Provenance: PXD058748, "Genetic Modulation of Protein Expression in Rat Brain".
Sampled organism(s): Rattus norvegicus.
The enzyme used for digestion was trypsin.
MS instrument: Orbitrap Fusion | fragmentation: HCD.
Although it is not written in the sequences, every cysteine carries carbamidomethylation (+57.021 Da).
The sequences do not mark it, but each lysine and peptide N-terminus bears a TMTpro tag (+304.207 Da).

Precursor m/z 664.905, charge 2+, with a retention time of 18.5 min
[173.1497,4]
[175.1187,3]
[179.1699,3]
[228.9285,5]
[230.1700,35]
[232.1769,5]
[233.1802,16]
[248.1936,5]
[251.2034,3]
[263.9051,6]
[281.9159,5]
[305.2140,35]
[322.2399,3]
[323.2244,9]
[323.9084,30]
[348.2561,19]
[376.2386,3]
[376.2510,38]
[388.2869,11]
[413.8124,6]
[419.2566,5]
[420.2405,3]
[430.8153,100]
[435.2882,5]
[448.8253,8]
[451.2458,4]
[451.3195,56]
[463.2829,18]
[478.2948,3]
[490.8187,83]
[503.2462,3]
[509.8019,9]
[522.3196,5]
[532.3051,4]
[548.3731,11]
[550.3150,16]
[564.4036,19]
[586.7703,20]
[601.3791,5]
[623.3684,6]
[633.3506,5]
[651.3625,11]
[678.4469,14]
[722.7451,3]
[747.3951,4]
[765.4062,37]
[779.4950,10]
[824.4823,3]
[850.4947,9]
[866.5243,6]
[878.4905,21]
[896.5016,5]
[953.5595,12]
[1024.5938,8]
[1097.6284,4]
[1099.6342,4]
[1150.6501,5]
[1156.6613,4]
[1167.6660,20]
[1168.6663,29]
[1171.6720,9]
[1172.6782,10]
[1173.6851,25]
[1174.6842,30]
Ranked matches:
- ASSSQLK, probability 45%
- ASSSQIK, probability 45%
Mass alone cannot separate the I and L versions.
Precursor neutral mass: 1327.795 Da
Annotation, assuming the first: 451.3195 y1, 564.4036 y2, 779.4950 y4, 866.5243 y5, 953.5595 y6, 376.2510 b1, 463.2829 b2, 550.3150 b3, 765.4062 b5, 878.4905 b6, 532.3051 b3-H2O, 747.3951 b5-H2O, 348.2561 a1, 435.2882 a2, 522.3196 a3, 850.4947 a6, 305.2140 whole tag